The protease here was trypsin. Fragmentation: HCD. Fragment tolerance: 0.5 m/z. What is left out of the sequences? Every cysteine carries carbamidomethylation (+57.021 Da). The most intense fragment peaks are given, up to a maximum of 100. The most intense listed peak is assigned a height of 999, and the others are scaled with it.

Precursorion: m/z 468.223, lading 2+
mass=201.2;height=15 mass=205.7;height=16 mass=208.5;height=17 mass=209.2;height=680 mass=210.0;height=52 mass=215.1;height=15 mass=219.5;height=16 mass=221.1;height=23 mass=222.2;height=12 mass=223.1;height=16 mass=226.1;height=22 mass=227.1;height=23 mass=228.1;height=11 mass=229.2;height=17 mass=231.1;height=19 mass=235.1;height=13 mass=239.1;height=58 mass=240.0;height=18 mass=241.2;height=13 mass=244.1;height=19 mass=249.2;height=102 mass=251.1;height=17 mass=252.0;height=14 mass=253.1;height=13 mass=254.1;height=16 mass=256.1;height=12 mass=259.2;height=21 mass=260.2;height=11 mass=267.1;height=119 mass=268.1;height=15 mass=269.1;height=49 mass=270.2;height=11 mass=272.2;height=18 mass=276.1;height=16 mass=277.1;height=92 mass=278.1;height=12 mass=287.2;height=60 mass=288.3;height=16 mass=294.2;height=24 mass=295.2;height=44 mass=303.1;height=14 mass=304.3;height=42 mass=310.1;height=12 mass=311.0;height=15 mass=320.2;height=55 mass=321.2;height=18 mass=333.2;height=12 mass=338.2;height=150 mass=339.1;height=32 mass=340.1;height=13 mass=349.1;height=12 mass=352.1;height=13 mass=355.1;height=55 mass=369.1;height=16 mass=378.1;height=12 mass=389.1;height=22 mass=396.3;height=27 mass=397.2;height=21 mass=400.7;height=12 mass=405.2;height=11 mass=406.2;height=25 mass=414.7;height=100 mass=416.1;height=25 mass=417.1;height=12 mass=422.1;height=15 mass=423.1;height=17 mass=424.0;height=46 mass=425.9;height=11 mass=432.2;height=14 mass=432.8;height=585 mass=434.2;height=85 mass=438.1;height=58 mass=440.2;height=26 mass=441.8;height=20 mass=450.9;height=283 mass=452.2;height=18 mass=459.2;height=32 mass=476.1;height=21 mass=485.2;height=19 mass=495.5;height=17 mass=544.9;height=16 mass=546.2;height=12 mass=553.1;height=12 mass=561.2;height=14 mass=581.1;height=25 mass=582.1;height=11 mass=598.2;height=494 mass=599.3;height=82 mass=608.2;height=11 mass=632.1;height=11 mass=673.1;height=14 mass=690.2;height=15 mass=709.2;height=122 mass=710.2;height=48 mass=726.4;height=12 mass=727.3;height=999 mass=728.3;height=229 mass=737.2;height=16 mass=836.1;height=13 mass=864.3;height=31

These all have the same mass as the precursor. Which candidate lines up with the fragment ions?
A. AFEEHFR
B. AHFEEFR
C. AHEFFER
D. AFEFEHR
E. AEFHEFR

Answer: C
Matched fragment ions of the b and y series: 5 for A, 6 for B, 10 for C, 5 for D and 6 for E.

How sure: very strong
Assigned peaks:
y2: 304.3
y4: 598.2
y5: 727.3
y6: 864.3
y6 2+: 432.8
b2: 209.2
b3: 338.2
y2-NH3: 287.2
y3-NH3: 434.2
y5-H2O: 709.2
b3-H2O: 320.2
parent-H2O 2+: 459.2
y4 13C: 599.3
y5-H2O 13C: 710.2
y5 13C: 728.3